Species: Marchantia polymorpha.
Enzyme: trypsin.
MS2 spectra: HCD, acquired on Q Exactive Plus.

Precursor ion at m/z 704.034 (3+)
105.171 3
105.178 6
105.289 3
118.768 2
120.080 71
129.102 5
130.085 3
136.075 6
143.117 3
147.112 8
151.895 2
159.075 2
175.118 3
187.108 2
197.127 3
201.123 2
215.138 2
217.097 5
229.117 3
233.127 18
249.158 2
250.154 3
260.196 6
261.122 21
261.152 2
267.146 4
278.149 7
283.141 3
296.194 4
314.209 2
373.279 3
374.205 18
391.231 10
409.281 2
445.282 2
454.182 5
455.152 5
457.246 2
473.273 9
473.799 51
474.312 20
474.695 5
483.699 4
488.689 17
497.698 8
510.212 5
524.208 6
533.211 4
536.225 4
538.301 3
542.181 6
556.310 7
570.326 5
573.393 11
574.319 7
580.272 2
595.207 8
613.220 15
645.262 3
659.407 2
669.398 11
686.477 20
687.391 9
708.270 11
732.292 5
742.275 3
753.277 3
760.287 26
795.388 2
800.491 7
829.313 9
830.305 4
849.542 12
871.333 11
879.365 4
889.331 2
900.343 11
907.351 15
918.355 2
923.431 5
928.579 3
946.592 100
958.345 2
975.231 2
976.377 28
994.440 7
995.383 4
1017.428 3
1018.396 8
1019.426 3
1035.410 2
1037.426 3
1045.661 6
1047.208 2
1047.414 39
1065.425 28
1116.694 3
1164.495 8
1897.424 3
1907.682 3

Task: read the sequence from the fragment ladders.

Precursor: m/z 704.034; charge: 3+; neutral mass: 2109.080 Da.

Beginning at water plus a proton (19.018), read the y ions from the C-terminus:
y1 147.112: +128.094 = K
y2 260.196: +113.084 = L/I
y3 373.279: +113.083 = L/I
y5 573.393: +200.114 = maybe L/I + S, or T + V; order not shown
y6 686.477: +113.084 = L/I
y7 849.542: +163.065 = Y
y8 946.592: +97.050 = P
y9 1045.661: +99.069 = V
y10 1116.694: +71.033 = A
Interval from the last y ion to the full peptide (MH+): 993.39 = residues left unassigned

b-ion ladder, read starting at the N-terminus, from a single proton (1.007):
b? 455.152: +454.145 = residues left unassigned
b? 542.181: +87.029 = S
b? 613.220: +71.039 = A
b? 760.287: +147.067 = F
b? 907.351: +147.064 = F
b? 1065.425: +158.074 = maybe A + S, or G + T; order not shown
b? 1164.495: +99.070 = V

Joining the ladders at b 907.351 and y 1116.694: 87.05 = S

Together the steps give {454.145}SAFFSAVPYL{200.114}LLK, with each open stretch written as its mass. Leu and Ile weigh the same, so both are written L.

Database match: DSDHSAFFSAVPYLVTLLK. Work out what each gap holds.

454.145 Da is DSDH, whose residues add up to 454.145.
200.114 Da is VT, whose residues add up to 200.116.
The whole peptide comes to 2109.078 Da, against 2109.080 measured.

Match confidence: 99%
Fragment assignments: immonium F (120.080); y1-H2O (129.102); y1-NH3 (130.085); immonium Y (136.075); y1 (147.112); SA internal (159.075); VP internal (197.127); VT internal (201.123); TL internal (215.138); PY-CO internal (233.127); y2 (260.196); PY internal (261.122); LVT-H2O internal (296.194); LVT internal (314.209); y3 (373.279); PYL internal (374.205); b8++ (454.182); b4 (455.152); VPYL internal (473.273); y8++ (473.799); b9-H2O++ (488.689); b9++ (497.698); b10-H2O++ (524.208); b10++ (533.211); b5 (542.181); y5 (573.393); PYLVT internal (574.319); b6-H2O (595.207); b6 (613.220); y6 (686.477); a7 (732.292); b7-H2O (742.275); b7 (760.287); y7 (849.542); a8 (879.365); b8 (907.351); y8-H2O (928.579); y8 (946.592); b9-H2O (976.377); a10 (1037.426); y9 (1045.661); b10-H2O (1047.414); b10 (1065.425); y10 (1116.694); b11 (1164.495)